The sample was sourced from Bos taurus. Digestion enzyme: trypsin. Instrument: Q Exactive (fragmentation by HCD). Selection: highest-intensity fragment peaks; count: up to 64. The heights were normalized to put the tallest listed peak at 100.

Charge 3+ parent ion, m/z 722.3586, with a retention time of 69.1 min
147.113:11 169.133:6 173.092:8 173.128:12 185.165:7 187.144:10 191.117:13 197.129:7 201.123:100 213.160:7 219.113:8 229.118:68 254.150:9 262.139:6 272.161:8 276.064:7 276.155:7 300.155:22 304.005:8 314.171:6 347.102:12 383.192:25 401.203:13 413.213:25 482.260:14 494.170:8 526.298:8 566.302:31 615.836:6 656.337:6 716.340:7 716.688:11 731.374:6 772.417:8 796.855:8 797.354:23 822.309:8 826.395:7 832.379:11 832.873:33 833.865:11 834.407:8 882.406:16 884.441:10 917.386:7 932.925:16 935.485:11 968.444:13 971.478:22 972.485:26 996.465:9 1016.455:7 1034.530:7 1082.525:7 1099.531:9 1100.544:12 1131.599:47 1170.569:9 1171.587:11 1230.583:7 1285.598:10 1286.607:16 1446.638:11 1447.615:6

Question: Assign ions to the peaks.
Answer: {"147.113": "y1", "262.139": "y2", "935.485": "y8", "1131.599": "y10", "566.302": "y10²⁺", "615.836": "y11²⁺", "772.417": "y14²⁺", "347.102": "b3", "494.170": "b4", "822.309": "b7", "1230.583": "b11", "917.386": "b8-H2O", "1016.455": "b9-H2O", "716.688": "parent-NH3³⁺", "314.171": "int AEI"}

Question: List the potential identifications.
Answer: Q[Deamidated]GC[Carbamidomethyl]FQAEIVPVTTTVRDDK, fairly confident, 95%

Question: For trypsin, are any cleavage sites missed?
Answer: The count is 1, after R16.